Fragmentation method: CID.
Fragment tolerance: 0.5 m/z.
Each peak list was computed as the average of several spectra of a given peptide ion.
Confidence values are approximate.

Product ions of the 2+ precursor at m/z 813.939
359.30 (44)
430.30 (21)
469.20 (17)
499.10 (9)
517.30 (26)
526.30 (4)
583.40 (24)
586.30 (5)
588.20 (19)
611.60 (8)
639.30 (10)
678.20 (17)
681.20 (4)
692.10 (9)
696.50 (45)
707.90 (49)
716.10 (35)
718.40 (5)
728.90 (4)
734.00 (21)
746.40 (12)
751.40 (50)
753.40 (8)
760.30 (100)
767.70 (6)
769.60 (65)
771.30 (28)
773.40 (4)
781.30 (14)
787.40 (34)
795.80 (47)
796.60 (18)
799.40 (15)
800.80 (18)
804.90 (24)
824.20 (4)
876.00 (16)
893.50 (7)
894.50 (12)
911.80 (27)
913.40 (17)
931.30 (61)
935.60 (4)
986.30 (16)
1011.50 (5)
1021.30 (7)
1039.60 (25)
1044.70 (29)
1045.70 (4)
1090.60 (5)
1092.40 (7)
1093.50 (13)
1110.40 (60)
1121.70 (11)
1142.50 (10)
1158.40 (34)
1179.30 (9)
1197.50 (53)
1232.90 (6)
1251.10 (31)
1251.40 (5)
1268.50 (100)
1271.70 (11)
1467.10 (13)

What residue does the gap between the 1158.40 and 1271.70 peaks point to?
Observed 113.30, residue mass 113.08, matched to leucine or isoleucine (L/I).

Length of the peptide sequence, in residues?
Number of residues: 18.

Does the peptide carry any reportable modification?
No, there is none to report.

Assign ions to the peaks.
y4 at 359.30, y5 +A at 430.30, y6 +S at 517.30, y7 +A at 588.20, y9 +GA at 716.10, y10 +A at 787.40, y12 +GS at 931.30, y13 +I at 1044.70, y14 +N at 1158.40, y15 +L at 1271.70, b4 at 469.20, b5 +N at 583.40, b6 +I at 696.50, b7 +G at 753.40, b11 at 1039.60, b12 +A at 1110.40, b13 +S at 1197.50, b14 +A at 1268.50, y12-H2O at 913.40, b9-H2O at 893.50, b9-NH3 at 894.50, b12-NH3 at 1093.50, a11 at 1011.50, parent-H2O(2+) at 804.90, y13 M+1 at 1045.70

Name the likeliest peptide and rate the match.
ELLLNIGSAGAASAPTAA (prob. 99%)